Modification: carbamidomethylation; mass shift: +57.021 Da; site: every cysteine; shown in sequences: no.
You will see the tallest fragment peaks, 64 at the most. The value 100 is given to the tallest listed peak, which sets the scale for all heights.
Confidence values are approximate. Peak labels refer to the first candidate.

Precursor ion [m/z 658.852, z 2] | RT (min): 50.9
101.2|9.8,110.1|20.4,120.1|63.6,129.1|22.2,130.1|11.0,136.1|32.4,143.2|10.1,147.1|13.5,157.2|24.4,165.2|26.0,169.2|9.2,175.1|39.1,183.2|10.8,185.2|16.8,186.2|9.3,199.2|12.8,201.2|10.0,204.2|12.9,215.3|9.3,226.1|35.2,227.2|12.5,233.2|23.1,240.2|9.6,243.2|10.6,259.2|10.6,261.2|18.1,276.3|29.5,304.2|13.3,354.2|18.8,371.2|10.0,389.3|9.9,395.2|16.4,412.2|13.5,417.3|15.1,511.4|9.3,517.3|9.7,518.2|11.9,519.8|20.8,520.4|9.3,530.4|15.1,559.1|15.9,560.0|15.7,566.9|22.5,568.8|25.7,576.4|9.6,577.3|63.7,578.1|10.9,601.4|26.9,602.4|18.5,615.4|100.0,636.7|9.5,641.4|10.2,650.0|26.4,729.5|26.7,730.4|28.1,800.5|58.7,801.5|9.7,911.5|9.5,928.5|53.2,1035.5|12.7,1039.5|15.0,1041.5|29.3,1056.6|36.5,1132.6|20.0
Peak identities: 175.1 is y1 +R, 304.2 is y2 +E, 417.3 is y3 +I, 530.4 is y4 +L, 601.4 is y5 +A, 729.5 is y6 +Q, 800.5 is y7 +A, 928.5 is y8 +Q, 1056.6 is y9 +Q, 577.3 is y10 2+ +P, 261.2 is b2 +YP, 389.3 is b3 +Q, 517.3 is b4 +Q, 157.2 is y1-H2O, 911.5 is y8-NH3, 1039.5 is y9-NH3, 243.2 is b2-H2O, 371.2 is b3-H2O, 233.2 is a2, 650.0 is prec-H2O 2+, 801.5 is y7 iso1
Plausible peptides:
  YPQQAQALIER (prob. 99%)
Calculated monoisotopic mass: 1315.6884 Da
Share of listed intensity explained: 38%
Bond coverage: 10 of 10
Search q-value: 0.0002
Observed mass: 1315.689 Da
Residues whose order the peaks leave open: none

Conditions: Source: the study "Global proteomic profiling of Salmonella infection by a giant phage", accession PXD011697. Species: Salmonella phage SPN3US. Sample conditions: material: cells; medium: M9CA medium with glucose. Digestion protease: trypsin. The measurements were made on Orbitrap Fusion Lumos. The fragment scans are low resolution (about ±0.5 m/z).